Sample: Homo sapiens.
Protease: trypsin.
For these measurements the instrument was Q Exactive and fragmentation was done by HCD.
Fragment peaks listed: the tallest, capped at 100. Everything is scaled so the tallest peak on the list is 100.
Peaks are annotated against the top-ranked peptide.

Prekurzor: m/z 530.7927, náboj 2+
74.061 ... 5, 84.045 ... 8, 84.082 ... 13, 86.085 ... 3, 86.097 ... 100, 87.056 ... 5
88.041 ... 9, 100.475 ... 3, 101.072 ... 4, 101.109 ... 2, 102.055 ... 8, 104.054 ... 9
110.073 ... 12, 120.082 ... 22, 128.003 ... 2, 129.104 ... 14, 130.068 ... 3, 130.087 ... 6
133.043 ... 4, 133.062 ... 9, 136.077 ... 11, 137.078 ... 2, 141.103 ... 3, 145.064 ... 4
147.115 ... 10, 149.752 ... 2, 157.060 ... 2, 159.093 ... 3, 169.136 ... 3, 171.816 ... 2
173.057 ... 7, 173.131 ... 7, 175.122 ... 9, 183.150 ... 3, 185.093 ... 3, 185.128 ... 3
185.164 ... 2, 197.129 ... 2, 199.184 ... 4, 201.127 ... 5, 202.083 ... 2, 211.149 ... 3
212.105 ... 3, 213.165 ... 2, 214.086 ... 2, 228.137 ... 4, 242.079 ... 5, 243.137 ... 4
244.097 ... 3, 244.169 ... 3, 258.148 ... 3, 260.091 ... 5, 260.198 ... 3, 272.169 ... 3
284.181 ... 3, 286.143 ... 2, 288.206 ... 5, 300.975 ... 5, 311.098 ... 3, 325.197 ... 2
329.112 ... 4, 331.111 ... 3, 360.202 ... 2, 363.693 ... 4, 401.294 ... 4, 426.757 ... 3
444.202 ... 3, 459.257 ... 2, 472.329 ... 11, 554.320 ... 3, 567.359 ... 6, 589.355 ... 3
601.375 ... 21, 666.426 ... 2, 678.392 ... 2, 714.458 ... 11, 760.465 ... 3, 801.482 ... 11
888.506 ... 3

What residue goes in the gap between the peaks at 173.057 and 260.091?
The gap is 87.034, which matches serine (S), residue mass 87.032.

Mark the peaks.
86.097 is imm(L/I) | 601.375 is y5+ | 714.458 is y6+ | 472.329 is y4+ | 801.482 is y7+ | 88.041 is a1+ | 175.122 is y1+ | 102.055 is imm(E) | 84.045 is imm(E-H2O) | 173.057 is b2+ | 173.131 is SL-CO internal | 242.079 is b3-H2O+ | 288.206 is y2+ | 260.091 is b3+ | 201.127 is SL internal | 145.064 is a2+ | 329.112 is b4-H2O+ | 401.294 is y3+ | 243.137 is LE internal

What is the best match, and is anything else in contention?
* DGSSLEALLR [secure]

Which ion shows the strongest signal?
Ion imm(L/I) is the peak at m/z 86.097: the immonium ion of leucine or isoleucine.